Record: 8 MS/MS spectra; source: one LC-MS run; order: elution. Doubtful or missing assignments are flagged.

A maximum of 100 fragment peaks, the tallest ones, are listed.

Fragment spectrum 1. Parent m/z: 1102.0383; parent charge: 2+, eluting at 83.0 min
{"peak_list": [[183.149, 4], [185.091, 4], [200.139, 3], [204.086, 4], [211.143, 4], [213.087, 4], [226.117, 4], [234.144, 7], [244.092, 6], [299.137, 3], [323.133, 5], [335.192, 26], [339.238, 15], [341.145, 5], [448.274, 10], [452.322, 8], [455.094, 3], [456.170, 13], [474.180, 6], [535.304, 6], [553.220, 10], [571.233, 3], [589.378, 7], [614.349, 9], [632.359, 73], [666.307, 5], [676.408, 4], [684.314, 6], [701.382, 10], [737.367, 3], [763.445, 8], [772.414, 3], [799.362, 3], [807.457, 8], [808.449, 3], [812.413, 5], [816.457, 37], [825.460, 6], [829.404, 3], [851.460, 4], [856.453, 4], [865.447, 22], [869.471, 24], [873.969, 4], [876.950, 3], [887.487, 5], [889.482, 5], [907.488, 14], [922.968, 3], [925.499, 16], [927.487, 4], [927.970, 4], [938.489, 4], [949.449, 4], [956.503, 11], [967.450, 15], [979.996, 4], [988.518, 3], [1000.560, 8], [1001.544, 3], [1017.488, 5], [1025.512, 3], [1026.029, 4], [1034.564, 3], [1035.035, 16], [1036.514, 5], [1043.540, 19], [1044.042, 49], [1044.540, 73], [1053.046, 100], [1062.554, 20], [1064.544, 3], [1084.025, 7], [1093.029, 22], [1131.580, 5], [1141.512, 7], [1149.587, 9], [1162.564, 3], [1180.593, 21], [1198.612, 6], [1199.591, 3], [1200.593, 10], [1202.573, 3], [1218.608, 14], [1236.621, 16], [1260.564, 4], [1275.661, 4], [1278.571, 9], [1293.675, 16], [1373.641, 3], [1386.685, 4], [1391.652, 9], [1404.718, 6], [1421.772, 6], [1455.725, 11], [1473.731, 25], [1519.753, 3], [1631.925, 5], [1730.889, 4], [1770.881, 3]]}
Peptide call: ETQDPLKLHSSPAS[Phospho]PSLTSK (confidence 99%)
Labelled peaks:
int(PL-CO): 183.149
int(SP): 185.091
int(PL): 211.143
b2-H2O: 213.087
y2: 234.144
int(QD): 244.092
y3: 335.192
int(PLK): 339.238
b3-H2O: 341.145
y4: 448.274
int(PLKL): 452.322
b4-H2O: 456.170
b4: 474.180
y5: 535.304
b5-H2O: 553.220
b5: 571.233
int(PLKLH): 589.378
y6-H2O: 614.349
y6: 632.359
b6-H2O: 666.307
int(PLKLHS): 676.408
b6: 684.314
y7-H3PO4: 701.382
b14-H3PO4++: 737.367
y8-H3PO4: 772.414
y7: 799.362
b7: 812.413
y16-H3PO4++: 816.457
b16-H3PO4++: 829.404
y16++: 865.447
y9-H3PO4: 869.471
y17-H3PO4++: 873.969
b8-H2O: 907.488
y17++: 922.968
b8: 925.499
y9-H2O: 949.449
y10-H3PO4: 956.503
y9: 967.450
b19-H3PO4++: 979.996
y19-H3PO4++: 988.518
a9: 1034.564
y11-H3PO4: 1043.540
b9-H2O: 1044.540
p-H3PO4++: 1053.046
b9: 1062.554
p-H2O++: 1093.029
b10-H2O: 1131.580
y11: 1141.512
b10: 1149.587
y12-H3PO4: 1180.593
b11-H2O: 1218.608
b11: 1236.621
y12-H2O: 1260.564
y12: 1278.571
y13-H3PO4: 1293.675
y13-H2O: 1373.641
b13-H2O: 1386.685
y13: 1391.652
b13: 1404.718
y14-H3PO4: 1421.772
b14-H3PO4: 1473.731
y14: 1519.753
y16-H3PO4: 1631.925
b17-H3PO4: 1770.881

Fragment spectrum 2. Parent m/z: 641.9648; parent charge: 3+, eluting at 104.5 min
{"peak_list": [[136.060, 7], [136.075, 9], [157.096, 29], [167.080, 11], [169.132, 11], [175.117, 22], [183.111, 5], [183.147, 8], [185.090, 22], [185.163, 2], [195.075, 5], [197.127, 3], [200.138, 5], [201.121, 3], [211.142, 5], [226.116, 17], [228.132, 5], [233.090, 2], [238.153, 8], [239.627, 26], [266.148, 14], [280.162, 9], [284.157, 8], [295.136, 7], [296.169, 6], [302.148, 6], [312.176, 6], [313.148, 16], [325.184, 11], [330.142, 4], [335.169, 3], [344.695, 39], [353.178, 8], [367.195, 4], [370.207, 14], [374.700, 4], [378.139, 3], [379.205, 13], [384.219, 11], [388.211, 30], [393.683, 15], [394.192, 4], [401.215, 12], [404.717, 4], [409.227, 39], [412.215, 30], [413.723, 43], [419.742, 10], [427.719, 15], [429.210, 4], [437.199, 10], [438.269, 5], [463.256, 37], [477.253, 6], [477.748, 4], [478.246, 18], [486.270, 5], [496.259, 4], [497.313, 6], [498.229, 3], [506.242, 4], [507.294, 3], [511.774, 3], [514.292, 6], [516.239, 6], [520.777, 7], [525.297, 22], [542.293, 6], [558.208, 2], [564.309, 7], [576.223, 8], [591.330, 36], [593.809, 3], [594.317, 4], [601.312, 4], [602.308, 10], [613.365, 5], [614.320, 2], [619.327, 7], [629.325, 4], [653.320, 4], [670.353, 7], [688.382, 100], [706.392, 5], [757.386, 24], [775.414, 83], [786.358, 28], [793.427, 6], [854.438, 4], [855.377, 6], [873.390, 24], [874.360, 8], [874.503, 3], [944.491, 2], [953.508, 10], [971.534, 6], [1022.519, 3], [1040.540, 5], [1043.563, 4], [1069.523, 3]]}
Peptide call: SPQVLYS[Phospho]PVSPLS[Phospho]PHR (confidence 99%)
Labelled peaks:
immonium Y: 136.075
a2: 157.096
b2-H2O: 167.080
int(PV-CO): 169.132
y1: 175.117
int(PL-CO): 183.147
b2: 185.090
int(PV): 197.127
int(QV-CO): 200.138
int(PL): 211.142
int(PQ): 226.116
int(QV): 228.132
y4-H3PO4++: 239.627
int(PVS-H2O): 266.148
int(PVS): 284.157
b3-H2O: 295.136
y5-H3PO4++: 296.169
y2: 312.176
b3: 313.148
int(PQV): 325.184
y6-H3PO4++: 344.695
int(PLS[Phospho]): 378.139
a4: 384.219
y7-H3PO4++: 388.211
y6++: 393.683
y3: 409.227
b4: 412.215
y7++: 437.199
int(PQVL): 438.269
y4-H3PO4: 478.246
y9-H3PO4++: 486.270
b5: 525.297
y4-H2O: 558.208
y4: 576.223
y5-H3PO4: 591.330
b6-H2O: 670.353
y6-H3PO4: 688.382
b7-H3PO4: 757.386
y7-H3PO4: 775.414
y6: 786.358
b8-H3PO4: 854.438
y7-H2O: 855.377
y7: 873.390
b9-H3PO4: 953.508
y9-H3PO4: 971.534
b10-H3PO4: 1040.540

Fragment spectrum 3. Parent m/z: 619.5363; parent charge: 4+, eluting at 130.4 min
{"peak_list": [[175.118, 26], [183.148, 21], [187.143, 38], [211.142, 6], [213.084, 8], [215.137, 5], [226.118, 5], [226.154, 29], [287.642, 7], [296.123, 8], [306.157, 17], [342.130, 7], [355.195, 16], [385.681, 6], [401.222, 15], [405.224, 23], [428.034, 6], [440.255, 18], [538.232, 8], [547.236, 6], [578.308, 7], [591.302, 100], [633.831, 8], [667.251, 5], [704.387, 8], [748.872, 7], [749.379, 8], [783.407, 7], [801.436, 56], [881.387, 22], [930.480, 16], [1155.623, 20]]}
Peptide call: TIRS[Phospho]PYT[Phospho]PDEPKEPIWVMR (confidence 90%) / TIRS[Phospho]PY[Phospho]TPDEPKEPIWVMR (confidence 5%)
Labelled peaks, assuming the first:
y1: 175.118
int(PI-CO): 183.148
a2: 187.143
int(PI): 211.142
int(PD): 213.084
b2: 215.137
int(PK): 226.154
y4-NH3++: 287.642
y2: 306.157
int(EPK): 355.195
y6++: 401.222
y3: 405.224
b4-H3PO4: 440.255
b4: 538.232
b9-H3PO4++: 547.236
y4: 591.302
y10-H2O++: 633.831
y5: 704.387
y12++: 748.872
y12++ iso1: 749.379
y6: 801.436
b7-H3PO4: 881.387
y7: 930.480
y9: 1155.623

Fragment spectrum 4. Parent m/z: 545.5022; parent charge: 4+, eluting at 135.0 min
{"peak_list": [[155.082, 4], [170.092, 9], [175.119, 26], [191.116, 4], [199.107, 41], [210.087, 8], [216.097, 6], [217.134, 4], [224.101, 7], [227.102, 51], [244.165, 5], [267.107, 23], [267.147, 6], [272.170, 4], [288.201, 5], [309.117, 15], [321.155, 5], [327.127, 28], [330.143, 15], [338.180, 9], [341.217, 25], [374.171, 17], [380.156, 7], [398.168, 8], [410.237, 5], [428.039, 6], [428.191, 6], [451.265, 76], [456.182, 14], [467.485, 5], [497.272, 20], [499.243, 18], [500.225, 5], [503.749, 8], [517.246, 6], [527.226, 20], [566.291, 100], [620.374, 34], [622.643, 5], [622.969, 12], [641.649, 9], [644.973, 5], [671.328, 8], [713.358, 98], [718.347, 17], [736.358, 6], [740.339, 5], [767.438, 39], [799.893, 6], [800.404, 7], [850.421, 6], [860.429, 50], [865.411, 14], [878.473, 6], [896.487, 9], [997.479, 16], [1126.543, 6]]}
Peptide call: GGTS[Phospho]PTKESKEHFFDLYR (confidence 95%)
Labelled peaks:
y1: 175.119
int(PT): 199.107
b3: 216.097
int(EH): 267.107
y2-NH3: 321.155
y2: 338.180
y3: 451.265
y7++: 499.243
b10++: 527.226
y4: 566.291
y10++: 671.328
y5: 713.358
b8-H3PO4: 740.339
y12++: 799.893
y13++: 850.421
y6: 860.429
y7: 997.479
y8: 1126.543

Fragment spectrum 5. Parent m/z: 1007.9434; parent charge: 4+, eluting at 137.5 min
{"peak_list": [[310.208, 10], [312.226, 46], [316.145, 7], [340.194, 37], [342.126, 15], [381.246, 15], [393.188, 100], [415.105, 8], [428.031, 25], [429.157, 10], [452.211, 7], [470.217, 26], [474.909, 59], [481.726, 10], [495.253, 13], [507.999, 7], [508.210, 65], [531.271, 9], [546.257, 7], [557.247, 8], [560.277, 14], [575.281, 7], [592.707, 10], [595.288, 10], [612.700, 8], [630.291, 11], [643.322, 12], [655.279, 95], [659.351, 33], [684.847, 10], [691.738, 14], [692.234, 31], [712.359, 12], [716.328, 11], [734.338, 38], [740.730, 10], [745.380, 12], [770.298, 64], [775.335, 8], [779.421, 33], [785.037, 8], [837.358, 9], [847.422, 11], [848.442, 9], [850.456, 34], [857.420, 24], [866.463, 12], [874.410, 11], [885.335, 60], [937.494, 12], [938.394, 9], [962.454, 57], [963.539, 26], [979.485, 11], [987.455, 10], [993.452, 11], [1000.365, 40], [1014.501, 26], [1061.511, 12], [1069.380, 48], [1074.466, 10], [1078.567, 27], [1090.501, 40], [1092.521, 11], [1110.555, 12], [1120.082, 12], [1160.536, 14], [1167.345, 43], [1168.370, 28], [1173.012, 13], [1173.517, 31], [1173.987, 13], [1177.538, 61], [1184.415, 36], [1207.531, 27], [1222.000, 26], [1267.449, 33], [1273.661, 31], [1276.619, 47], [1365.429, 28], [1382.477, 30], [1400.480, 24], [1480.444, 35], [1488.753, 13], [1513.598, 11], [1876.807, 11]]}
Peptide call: LVVPNKGYSSLDQSPDEKPLVALDT[Phospho]DS[Phospho]DDDFDMSR (confidence 60%) / LVVPNKGYSSLDQS[Phospho]PDEKPLVALDTDS[Phospho]DDDFDMSR (confidence 25%)
Labelled peaks, assuming the first:
int(PLV): 310.208
b3: 312.226
int(SLD): 316.145
int(PNK): 340.194
int(PDE): 342.126
int(PLVA): 381.246
y3: 393.188
int(SPDE): 429.157
int(PDEK): 470.217
y4: 508.210
int(PNKGY): 560.277
y10-H3PO4++: 592.707
y5: 655.279
y12-H3PO4++: 740.730
y6: 770.298
y7: 885.335
b18++: 979.485
y8: 1000.365
y9-H3PO4: 1069.380
y9: 1167.345
y10-H3PO4: 1184.415
y21-H3PO4++: 1222.000
b12: 1273.661
y11-H3PO4: 1365.429
y12-H3PO4: 1480.444
b14: 1488.753

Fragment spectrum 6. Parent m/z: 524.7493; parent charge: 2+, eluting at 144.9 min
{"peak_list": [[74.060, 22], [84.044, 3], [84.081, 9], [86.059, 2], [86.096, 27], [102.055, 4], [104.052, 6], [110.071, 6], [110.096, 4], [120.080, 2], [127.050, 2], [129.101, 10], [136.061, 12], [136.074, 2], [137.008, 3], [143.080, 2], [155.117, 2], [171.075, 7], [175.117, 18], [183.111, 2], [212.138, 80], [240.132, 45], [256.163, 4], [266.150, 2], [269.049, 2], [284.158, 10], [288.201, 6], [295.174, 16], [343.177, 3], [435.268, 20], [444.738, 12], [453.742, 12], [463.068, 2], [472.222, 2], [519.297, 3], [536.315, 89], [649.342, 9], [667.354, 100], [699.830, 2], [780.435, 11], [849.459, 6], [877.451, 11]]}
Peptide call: TS[Phospho]LMTFLR (confidence 95%)
Labelled peaks:
a1: 74.060
immonium L/I: 86.096
immonium M: 104.052
immonium F: 120.080
b2-H3PO4: 171.075
y1: 175.117
b2: 269.049
b3-H3PO4: 284.158
y2: 288.201
y3: 435.268
y4: 536.315
y5-H2O: 649.342
y5: 667.354
y6: 780.435
y7-H3PO4: 849.459

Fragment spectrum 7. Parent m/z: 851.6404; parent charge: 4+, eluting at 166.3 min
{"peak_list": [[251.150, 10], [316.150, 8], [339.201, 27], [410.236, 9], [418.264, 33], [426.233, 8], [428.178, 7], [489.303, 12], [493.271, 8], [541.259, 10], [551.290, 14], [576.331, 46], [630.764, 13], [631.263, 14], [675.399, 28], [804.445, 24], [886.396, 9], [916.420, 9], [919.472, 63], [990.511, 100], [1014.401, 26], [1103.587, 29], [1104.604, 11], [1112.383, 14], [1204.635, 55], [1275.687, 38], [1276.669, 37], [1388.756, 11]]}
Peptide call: HLSNVS[Phospho]S[Phospho]TGSIDMVDSPQLATLADEVSASLAK (confidence 15%) / HLS[Phospho]NVSS[Phospho]TGSIDMVDSPQLATLADEVSASLAK (confidence 10%) / HLSNVSS[Phospho]T[Phospho]GSIDMVDSPQLATLADEVSASLAK (confidence 10%) / HLS[Phospho]NVS[Phospho]STGSIDMVDSPQLATLADEVSASLAK (confidence 10%)
Labelled peaks, assuming the first:
b2: 251.150
int(SID): 316.150
int(PQL): 339.201
int(PQLA): 410.236
y4: 418.264
int(SPQL): 426.233
int(DSPQ): 428.178
y5: 489.303
b5: 551.290
y6: 576.331
b12-H3PO4++: 630.764
b12-H3PO4++ iso1: 631.263
y7: 675.399
y8: 804.445
y9: 919.472
y10: 990.511
y11: 1103.587
b10-H2O: 1112.383
y12: 1204.635
y13: 1275.687
y14: 1388.756

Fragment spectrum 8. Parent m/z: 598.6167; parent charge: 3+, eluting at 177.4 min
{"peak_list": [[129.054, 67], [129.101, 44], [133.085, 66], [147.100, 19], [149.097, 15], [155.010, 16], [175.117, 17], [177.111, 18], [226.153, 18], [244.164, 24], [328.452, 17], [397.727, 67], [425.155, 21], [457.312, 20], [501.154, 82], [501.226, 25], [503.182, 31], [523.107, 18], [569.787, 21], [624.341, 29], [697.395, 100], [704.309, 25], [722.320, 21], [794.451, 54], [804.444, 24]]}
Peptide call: SRT[Phospho]PSLPT[Phospho]PPAREPK (confidence 40%) / S[Phospho]RTPSLPT[Phospho]PPAREPK (confidence 35%) / SRTPS[Phospho]LPT[Phospho]PPAREPK (confidence 10%)
Labelled peaks, assuming the first:
y1-H2O: 129.101
y2-H2O: 226.153
y2: 244.164
y7++: 397.727
b3: 425.155
b6-H3PO4: 624.341
y6: 697.395
b6-H2O: 704.309
b6: 722.320
y7: 794.451

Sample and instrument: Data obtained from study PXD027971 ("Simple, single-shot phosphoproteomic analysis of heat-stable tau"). The study's record names Macaca mulatta and Rattus norvegicus. Protein cleavage by trypsin. MS instrument: Q Exactive.